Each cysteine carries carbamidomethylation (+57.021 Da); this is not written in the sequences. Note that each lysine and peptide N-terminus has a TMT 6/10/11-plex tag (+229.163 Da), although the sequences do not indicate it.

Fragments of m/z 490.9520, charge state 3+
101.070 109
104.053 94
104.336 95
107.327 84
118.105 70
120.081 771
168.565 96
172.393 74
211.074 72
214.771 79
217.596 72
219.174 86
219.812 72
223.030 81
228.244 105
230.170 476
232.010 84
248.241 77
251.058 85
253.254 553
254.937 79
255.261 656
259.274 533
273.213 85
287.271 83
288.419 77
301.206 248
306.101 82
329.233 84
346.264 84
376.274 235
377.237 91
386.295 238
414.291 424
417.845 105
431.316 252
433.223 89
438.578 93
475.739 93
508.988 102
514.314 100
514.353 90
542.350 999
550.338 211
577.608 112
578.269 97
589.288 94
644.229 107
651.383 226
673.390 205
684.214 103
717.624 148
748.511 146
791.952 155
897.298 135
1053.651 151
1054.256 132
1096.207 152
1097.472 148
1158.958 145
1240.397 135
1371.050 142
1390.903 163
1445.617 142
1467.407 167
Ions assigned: 376.27 is y1 | 550.34 is y3 | 651.38 is y4 | 301.21 is b1 | 414.29 is b2 | 542.35 is b3 | 673.39 is b4 | 273.21 is a1 | 386.30 is a2 | 514.35 is a3 | 101.07 is imm. Q | 104.05 is imm. M | 120.08 is imm. F | 230.17 is cleaved tag
Suggested sequence: AIQMFTSSK [firm]
Molecular formula: C60[13C]8H113N13[15N]2O18S
Theoretical neutral mass: 1469.8318 Da
Error: +1.6 ppm
Cleavages seen: 7 of 8
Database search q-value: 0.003
Order not fixed by the main ion series: none

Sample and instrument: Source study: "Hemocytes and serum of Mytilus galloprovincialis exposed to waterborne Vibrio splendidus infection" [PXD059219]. Sample: Mytilus galloprovincialis. Cleavage enzyme: trypsin. The instrument in this experiment was LTQ Orbitrap Elite.